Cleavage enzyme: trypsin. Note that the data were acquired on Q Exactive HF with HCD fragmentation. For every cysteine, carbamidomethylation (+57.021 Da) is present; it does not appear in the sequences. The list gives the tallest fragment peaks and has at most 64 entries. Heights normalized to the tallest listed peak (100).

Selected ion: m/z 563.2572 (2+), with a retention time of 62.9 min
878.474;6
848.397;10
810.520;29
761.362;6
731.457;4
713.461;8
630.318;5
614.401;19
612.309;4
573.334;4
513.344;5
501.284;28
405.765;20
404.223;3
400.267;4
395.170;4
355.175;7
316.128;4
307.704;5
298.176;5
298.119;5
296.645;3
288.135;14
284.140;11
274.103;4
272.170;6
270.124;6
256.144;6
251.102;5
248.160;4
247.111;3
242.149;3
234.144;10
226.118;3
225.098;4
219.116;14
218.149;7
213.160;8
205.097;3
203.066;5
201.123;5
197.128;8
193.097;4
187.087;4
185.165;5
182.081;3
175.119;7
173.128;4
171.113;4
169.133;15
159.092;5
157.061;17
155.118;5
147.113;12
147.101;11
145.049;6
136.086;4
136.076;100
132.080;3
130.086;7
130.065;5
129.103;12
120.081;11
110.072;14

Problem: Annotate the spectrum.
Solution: y1 +K at 147.113, y2 +A at 218.149, y3 +W at 404.223, y4 +P at 501.284, y5 +E at 630.318, y6 +M at 761.362, y7 +S at 848.397, y1-18 at 129.103, y1-17 at 130.086, y2-17 at 201.123, y5-18 at 612.309, int PWA at 355.175, imm Y at 136.076, imm W at 159.092

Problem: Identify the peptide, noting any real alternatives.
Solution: GGYSMEPWAK
Confidence: 99%
Alternatives: none close
Likely co-fragmented peptide: EWPVTLKPR/2 at m/z 563.33, with y1 at 175.119, y2 at 272.170, b2 at 316.128, y3 at 400.267, y5 at 614.401, y6 at 713.461, y7 at 810.520